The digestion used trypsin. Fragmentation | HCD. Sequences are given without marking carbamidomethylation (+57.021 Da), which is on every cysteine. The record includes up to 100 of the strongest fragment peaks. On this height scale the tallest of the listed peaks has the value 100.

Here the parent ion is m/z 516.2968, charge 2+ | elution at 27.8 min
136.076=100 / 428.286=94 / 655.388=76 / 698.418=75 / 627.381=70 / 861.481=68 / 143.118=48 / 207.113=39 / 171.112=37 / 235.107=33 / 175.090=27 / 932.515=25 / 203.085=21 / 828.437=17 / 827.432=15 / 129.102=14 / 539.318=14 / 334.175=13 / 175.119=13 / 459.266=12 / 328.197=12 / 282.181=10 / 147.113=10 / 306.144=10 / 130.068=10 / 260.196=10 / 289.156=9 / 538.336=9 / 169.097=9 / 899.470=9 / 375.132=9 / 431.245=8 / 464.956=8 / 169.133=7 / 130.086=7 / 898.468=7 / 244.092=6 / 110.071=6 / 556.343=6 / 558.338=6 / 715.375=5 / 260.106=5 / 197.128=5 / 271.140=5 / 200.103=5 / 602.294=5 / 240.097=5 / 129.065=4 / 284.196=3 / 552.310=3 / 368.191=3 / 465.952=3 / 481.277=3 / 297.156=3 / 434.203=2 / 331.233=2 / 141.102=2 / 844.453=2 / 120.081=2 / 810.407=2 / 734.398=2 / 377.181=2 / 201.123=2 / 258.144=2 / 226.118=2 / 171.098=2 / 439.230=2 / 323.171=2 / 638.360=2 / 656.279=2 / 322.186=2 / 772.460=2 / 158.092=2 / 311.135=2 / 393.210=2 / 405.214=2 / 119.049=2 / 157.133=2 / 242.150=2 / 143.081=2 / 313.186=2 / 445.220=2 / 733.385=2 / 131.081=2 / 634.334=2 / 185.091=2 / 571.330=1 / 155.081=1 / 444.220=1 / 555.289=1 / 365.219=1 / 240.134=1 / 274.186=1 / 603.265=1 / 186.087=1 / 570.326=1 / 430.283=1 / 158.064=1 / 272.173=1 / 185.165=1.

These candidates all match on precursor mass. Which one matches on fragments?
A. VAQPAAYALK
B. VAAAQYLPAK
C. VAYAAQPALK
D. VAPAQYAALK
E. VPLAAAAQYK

Which one? C, VAYAAQPALK.

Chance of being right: 99%
Peaks accounted for:
mz,ion
147.113,y1
260.196,y2
331.233,y3
428.286,y4
556.343,y5
627.381,y6
698.418,y7
861.481,y8
431.245,y8(2+)
932.515,y9
171.112,b2
334.175,b3
405.214,b4
129.102,y1-H2O
130.086,y1-NH3
539.318,y5-NH3
844.453,y8-NH3
143.118,a2
141.102,int. PA-CO
143.081,int. AA
169.097,int. PA
200.103,int. AQ
207.113,int. AY-CO
226.118,int. QP
235.107,int. AY
271.140,int. AAQ
282.181,int. PAL
297.156,int. AQP
306.144,int. AYA
368.191,int. AAQP
377.181,int. AYAA
434.203,int. YAAQ
136.076,imm. Y